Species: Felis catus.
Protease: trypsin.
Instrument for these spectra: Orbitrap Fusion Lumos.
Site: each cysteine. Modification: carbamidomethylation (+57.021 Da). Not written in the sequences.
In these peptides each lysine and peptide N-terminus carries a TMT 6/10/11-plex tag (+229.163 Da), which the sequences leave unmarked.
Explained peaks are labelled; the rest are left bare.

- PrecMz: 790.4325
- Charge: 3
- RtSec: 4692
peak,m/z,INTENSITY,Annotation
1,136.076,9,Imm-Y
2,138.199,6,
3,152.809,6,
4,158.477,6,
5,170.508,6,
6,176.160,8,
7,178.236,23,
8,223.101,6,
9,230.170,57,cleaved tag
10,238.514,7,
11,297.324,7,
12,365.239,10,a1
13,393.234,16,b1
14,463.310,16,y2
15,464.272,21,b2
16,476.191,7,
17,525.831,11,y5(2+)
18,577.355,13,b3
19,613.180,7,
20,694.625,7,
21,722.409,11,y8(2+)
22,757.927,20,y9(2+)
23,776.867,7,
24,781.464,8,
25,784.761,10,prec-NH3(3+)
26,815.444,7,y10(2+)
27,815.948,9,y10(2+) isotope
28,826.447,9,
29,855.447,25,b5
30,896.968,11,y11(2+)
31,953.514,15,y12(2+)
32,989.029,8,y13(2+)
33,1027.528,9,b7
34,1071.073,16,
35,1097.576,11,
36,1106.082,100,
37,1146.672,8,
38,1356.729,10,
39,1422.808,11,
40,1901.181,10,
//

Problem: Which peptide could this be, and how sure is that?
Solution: YALYDATYETKESK [secure, 99%]